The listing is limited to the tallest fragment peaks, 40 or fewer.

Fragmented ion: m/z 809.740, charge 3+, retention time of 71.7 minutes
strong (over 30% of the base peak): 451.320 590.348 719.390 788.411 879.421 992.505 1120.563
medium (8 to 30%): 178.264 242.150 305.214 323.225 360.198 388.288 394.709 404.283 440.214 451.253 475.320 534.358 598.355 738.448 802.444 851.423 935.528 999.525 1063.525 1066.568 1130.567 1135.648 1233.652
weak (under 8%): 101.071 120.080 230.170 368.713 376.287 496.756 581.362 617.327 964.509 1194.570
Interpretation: [+304.2071]-VADEC[+57.0215]IQIMGGM[+15.9949]GFM[+15.9949]K[+304.2071]
How sure: secure
Close rivals: none in contention
Modified residues: a TMTpro tag on the N-terminus, carbamidomethylation on C5, oxidation on M12, oxidation on M15 and a TMTpro tag on K16 | Calculated monoisotopic mass: 2426.1963 Da | Intensity explained: 78% | Backbone bonds with an ion: 12 of 15 | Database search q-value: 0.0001 | Source protein: Very long-chain specific acyl-CoA dehydrogenase, mitochondrial (Acadvl, P50544) | Location: 430-445 | Taxon: Mus musculus | Order not fixed by the main ion series: G10-M12, G13-F14
Fragment ions: {"Imm-Q": 101.071, "Imm-F": 120.080, "int. IQ": 242.150, "whole tag": 305.214, "a1": 376.287, "b1": 404.283, "y1": 451.320, "b2": 475.320, "y2-CH4SO": 534.358, "b3": 590.348, "y2": 598.355, "b4": 719.390, "y4-CH4SO": 738.448, "parent-CH4SO+++": 788.411, "y4": 802.444, "a5": 851.423, "b5": 879.421, "a6": 964.509, "b6": 992.505, "y7-CH4SO": 999.525, "y7": 1063.525, "b7": 1120.563, "y8-CH4SO": 1130.567, "y8": 1194.570, "b8": 1233.652}

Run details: This one is from Mus musculus. Conditions of this sample: material: heart. Cleaved with trypsin. Precursors were fragmented using HCD; instrument: Orbitrap Fusion Lumos.